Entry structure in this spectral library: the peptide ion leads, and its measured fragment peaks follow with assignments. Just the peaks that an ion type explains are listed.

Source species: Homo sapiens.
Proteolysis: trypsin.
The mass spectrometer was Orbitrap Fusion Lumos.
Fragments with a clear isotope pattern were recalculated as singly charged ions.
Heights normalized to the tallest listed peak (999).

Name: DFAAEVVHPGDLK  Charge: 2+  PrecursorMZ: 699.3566
102.055[59] (Imm-E)
110.071[342] (Imm-H)
120.081[154] (Imm-F)
129.102[181] (y1-H2O)
130.085[70] (y1-NH3)
143.082[58] (int. AA)
147.113[160] (y1)
155.082[44] (int. PG)
173.093[56] (int. AE-CO)
201.086[85] (int. AE)
219.114[66] (int. FA)
235.109[898] (a2)
260.198[239] (y2)
263.104[793] (b2)
270.109[91] (int. PGD)
272.124[78] (int. AAE)
300.157[68] (int. AEV)
334.142[451] (b3)
383.194[89] (int. PGDL)
432.245[79] (y4)
511.293[70] (y5-H2O)
529.300[999] (y5)
534.224[96] (b5)
648.351[66] (y6-H2O)
666.363[291] (y6)
765.425[144] (y7)
864.490[208] (y8)
993.543[257] (y9)
1064.570[290] (y10)
1135.621[100] (y11)
Assignment confidence: confident, 99%

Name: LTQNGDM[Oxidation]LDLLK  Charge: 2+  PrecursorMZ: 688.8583
101.071[512] (Imm-Q)
129.102[780] (y1-H2O)
130.086[342] (y1-NH3)
147.113[842] (y1)
187.145[631] (a2)
197.129[377] (b2-H2O)
215.139[380] (b2)
260.199[313] (y2)
325.190[210] (b3-H2O)
344.159[229] (int. TQN)
373.283[353] (y3)
488.311[398] (y4)
601.395[233] (y5)
684.432[164] (y6-CH4SO)
748.419[147] (y6)
856.480[450] (y8-CH4SO)
920.479[526] (y8)
970.524[946] (y9-CH4SO)
1034.523[999] (y9)
1144.562[397] (y10-H2O)
1145.564[407] (y10-NH3)
Assignment confidence: confident, 99%

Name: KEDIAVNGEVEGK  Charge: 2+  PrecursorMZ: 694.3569
101.107[100] (a1)
102.054[76] (Imm-E)
129.102[999] (y1-H2O)
130.086[101] (y1-NH3)
147.113[166] (y1)
172.071[54] (int. NG)
186.123[143] (y2-H2O)
201.122[62] (int. DI-CO)
204.134[690] (y2)
229.118[120] (int. DI)
240.134[363] (b2-H2O)
241.118[81] (b2-NH3)
245.077[69] (int. ED)
258.145[187] (b2)
300.156[105] (int. DIA)
301.115[145] (int. NGE)
315.167[482] (y3-H2O)
333.177[414] (y3)
355.162[164] (b3-H2O)
356.146[141] (b3-NH3)
358.162[55] (int. EDI)
373.173[329] (b3)
399.224[76] (int. DIAV)
400.184[133] (int. VNGE)
429.202[61] (int. EDIA)
432.246[483] (y4)
458.262[292] (a4)
468.246[74] (b4-H2O)
469.232[46] (b4-NH3)
486.255[155] (b4)
529.298[125] (a5)
540.268[76] (b5-NH3)
543.284[60] (y5-H2O)
557.296[199] (b5)
561.285[86] (y5)
618.312[402] (y6)
628.371[71] (a6)
656.362[273] (b6)
685.847[95] (precursor-NH3++)
714.342[50] (y7-H2O)
715.328[117] (y7-NH3)
732.354[690] (y7)
770.401[59] (b7)
827.431[68] (b8)
831.424[534] (y8)
884.450[48] (y9-H2O)
885.439[78] (y9-NH3)
902.460[980] (y9)
928.470[41] (a9)
939.438[111] (b9-NH3)
956.470[359] (b9)
1015.542[323] (y10)
1055.539[137] (b10)
1130.569[584] (y11)
1184.581[77] (b11)
1242.576[63] (y12-NH3)
1259.613[465] (y12)
1387.705[958] (precursor)
Assignment confidence: confident, 99%